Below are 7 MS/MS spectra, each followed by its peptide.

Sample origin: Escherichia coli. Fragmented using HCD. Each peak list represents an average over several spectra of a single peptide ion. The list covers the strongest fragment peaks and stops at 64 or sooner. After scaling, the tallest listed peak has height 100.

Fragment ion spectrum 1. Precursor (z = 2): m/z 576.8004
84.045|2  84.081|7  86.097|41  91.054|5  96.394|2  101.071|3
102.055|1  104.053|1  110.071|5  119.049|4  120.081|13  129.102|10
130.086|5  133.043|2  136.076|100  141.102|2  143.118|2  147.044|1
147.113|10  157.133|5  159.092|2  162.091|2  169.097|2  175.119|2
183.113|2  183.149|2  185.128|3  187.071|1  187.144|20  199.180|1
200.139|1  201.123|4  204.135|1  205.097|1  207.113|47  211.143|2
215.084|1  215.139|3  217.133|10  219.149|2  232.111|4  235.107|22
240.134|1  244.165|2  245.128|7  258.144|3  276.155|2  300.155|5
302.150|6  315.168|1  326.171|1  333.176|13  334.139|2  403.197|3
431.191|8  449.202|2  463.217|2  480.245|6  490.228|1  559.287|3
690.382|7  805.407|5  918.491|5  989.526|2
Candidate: YALDIPFGEK
Confidence: near certain
Ion assignments:
- E-H2O immonium, 84.05
- K-NH3 immonium, 84.08
- L/I immonium, 86.10
- E immonium, 102.06
- F immonium, 120.08
- y1-H2O, 129.10
- y1-NH3, 130.09
- Y immonium, 136.08
- y1, 147.11
- int AL-CO, 157.13
- int IP-CO, 183.15
- int AL, 185.13
- int GE, 187.07
- int FG, 205.10
- a2, 207.11
- int IP, 211.14
- int PF-CO, 217.13
- b2, 235.11
- int PF, 245.13
- y2-H2O, 258.14
- y2, 276.16
- int ALD, 300.16
- int PFG, 302.15
- y3-H2O, 315.17
- int DIP, 326.17
- y3, 333.18
- int FGE, 334.14
- int PFGE, 431.19
- b4, 463.22
- y4, 480.25
- y5-H2O, 559.29
- y6, 690.38
- y7, 805.41
- y8, 918.49
- y9, 989.53

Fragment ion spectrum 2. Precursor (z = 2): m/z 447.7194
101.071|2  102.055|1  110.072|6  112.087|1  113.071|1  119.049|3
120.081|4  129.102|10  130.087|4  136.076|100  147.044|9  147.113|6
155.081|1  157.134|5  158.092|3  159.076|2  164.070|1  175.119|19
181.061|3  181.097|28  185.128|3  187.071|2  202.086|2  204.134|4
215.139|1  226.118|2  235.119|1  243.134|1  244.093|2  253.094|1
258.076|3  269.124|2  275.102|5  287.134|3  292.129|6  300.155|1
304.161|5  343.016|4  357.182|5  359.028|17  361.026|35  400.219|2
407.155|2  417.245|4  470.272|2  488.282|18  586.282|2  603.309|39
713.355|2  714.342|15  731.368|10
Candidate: YQDALER
Confidence: near certain
Species: Escherichia coli
Ion assignments:
- Q immonium, 101.07
- E immonium, 102.06
- R-NH3 immonium, 112.09
- Y immonium, 136.08
- int AL-CO, 157.13
- y1-NH3, 158.09
- int DA-CO, 159.08
- y1, 175.12
- int AL, 185.13
- int DA, 187.07
- int LE-CO, 215.14
- int LE, 243.13
- int QD, 244.09
- b2-NH3, 275.10
- y2-NH3, 287.13
- b2, 292.13
- int DAL, 300.16
- y2, 304.16
- y6-H2O++, 357.18
- y3-NH3, 400.22
- b3, 407.16
- y3, 417.25
- y4-H2O, 470.27
- y4, 488.28
- y5-NH3, 586.28
- y5, 603.31
- y6-H2O, 713.36
- y6-NH3, 714.34
- y6, 731.37

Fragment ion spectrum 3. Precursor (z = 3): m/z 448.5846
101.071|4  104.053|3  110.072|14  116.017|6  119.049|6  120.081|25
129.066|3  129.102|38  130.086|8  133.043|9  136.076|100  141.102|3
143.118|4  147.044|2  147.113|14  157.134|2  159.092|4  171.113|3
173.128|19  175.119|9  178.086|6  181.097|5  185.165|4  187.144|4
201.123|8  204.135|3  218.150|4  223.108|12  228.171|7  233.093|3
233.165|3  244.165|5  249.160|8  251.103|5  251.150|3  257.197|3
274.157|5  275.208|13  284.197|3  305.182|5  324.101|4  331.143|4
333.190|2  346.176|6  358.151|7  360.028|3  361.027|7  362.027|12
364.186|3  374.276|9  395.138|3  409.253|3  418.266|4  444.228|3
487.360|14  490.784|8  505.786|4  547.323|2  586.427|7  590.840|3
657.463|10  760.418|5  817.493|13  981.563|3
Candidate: YSLYC(cam)AVIVKK
Confidence: near certain
Species: Escherichia coli
Ion assignments:
- y1-H2O, 129.10
- y1-NH3, 130.09
- C(cam) immonium, 133.04
- Y immonium, 136.08
- int AV-CO, 143.12
- y1, 147.11
- int AV, 171.11
- int SL-CO, 173.13
- int SL, 201.12
- a2, 223.11
- int VK, 228.17
- b2-H2O, 233.09
- b2, 251.10
- y2-H2O, 257.20
- y2, 275.21
- int AVI, 284.20
- int YC(cam), 324.10
- int C(cam)AV, 331.14
- b3-H2O, 346.18
- b3, 364.19
- y3, 374.28
- int YC(cam)A, 395.14
- y7++, 409.25
- int C(cam)AVI, 444.23
- y4, 487.36
- y8++, 490.78
- y9++, 547.32
- y5, 586.43
- y10++, 590.84
- y6, 657.46
- y7, 817.49

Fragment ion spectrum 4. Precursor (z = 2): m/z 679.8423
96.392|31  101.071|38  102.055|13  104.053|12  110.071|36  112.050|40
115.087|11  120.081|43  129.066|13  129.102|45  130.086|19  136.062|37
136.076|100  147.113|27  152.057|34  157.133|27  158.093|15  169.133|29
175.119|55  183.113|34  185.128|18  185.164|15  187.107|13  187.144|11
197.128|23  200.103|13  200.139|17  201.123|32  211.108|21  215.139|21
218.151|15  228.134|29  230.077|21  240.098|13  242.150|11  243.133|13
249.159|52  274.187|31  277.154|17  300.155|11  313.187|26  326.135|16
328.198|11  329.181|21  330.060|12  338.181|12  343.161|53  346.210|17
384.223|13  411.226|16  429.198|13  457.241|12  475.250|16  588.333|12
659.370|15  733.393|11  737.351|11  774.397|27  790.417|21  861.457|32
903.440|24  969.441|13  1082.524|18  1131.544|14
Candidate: YILTMVNGEYR
Confidence: near certain
Species: Escherichia coli
Ion assignments:
- E immonium, 102.06
- M immonium, 104.05
- Y immonium, 136.08
- y1-NH3, 158.09
- y1, 175.12
- a2, 249.16
- b2, 277.15
- y2, 338.18
- y6, 737.35
- y8, 969.44
- y9, 1082.52

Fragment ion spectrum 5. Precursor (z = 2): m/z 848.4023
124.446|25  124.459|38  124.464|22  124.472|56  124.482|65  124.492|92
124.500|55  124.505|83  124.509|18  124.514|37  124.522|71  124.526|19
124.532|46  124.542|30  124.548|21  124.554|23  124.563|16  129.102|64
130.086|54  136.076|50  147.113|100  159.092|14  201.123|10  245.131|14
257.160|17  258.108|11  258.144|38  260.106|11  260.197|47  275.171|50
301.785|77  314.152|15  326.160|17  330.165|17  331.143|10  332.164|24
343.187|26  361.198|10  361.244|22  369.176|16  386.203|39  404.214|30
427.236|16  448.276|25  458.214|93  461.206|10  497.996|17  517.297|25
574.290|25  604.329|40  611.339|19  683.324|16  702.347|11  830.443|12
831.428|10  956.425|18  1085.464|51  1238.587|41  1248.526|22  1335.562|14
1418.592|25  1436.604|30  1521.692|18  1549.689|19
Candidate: WRDPQGSEEYSTIK
Confidence: near certain
Species: Escherichia coli
Ion assignments:
- y1-H2O, 129.10
- y1-NH3, 130.09
- Y immonium, 136.08
- y1, 147.11
- W immonium, 159.09
- y2, 260.20
- b2-NH3, 326.16
- b2, 343.19
- y3, 361.24
- y4, 448.28
- b3, 458.21
- y5, 611.34
- b5, 683.32
- b8, 956.43
- b9, 1085.46
- y11, 1238.59
- b10, 1248.53
- b11, 1335.56
- b12-H2O, 1418.59
- b12, 1436.60
- a13, 1521.69
- b13, 1549.69

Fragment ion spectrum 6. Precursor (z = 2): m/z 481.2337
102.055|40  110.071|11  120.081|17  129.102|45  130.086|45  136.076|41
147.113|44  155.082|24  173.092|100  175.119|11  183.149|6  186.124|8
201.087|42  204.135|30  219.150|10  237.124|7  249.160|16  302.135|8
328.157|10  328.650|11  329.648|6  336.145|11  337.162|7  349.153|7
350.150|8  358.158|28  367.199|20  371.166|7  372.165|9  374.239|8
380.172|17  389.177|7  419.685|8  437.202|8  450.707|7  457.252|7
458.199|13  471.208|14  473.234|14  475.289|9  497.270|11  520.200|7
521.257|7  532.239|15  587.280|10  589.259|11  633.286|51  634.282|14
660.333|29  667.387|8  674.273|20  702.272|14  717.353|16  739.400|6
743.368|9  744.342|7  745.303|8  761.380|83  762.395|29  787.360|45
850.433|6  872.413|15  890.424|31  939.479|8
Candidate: AETYTGGLK plus a sodium ion in place of a proton (+21.982 Da), site not determined
Confidence: near certain
Species: Escherichia coli
Ion assignments:
- E immonium, 102.06
- Y immonium, 136.08
- a2, 173.09
- b2, 201.09
- b3, 302.14
- y8-NH3++, 437.20
- y5, 497.27
- y6, 660.33
- y7-H2O, 743.37
- y7, 761.38
- y7 iso1, 762.40
- y8-H2O, 872.41
- y8, 890.42

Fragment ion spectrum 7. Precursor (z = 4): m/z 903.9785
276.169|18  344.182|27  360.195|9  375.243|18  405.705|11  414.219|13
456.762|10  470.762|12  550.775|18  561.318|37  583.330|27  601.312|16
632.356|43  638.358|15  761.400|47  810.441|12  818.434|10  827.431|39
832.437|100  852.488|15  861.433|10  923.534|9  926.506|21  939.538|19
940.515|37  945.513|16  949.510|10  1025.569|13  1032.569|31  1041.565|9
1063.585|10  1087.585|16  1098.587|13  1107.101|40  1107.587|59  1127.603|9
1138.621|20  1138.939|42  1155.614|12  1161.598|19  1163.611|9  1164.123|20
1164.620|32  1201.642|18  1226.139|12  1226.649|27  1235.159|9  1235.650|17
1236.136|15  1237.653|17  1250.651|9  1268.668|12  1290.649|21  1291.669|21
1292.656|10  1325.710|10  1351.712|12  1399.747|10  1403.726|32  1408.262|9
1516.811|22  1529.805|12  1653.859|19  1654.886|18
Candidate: VVPMKGWLNIFN(deam)PTFTLHLLEESIAEAWVTR
Confidence: very likely
Competing matches: VVPMKGWLN(deam)IFNPTFTLHLLEESIAEAWVTR [long shot]
Positional isomers that this scan does not fully resolve.
Ion assignments, assuming the first:
- y2, 276.17
- y3, 375.24
- int WLN, 414.22
- y4, 561.32
- y5, 632.36
- y6, 761.40
- y14-H2O++, 818.43
- y14++, 827.43
- y7, 832.44
- y8, 945.51
- b9, 1025.57
- y9, 1032.57
- y19-NH3++, 1098.59
- y19++, 1107.10
- y19++ iso1, 1107.59
- b10, 1138.62
- y29+++, 1138.94
- y20-H2O++, 1155.61
- y10, 1161.60
- y20++, 1164.62
- b21++, 1226.65
- b11-NH3, 1268.67
- y11, 1290.65
- y11 iso1, 1291.67
- y11 iso2, 1292.66
- b23-H2O++, 1325.71
- y23++, 1351.71
- y24-NH3++, 1399.75
- y12, 1403.73
- y24++, 1408.26
- y13, 1516.81
- y26++, 1529.81
- y14, 1653.86
- y14 iso1, 1654.89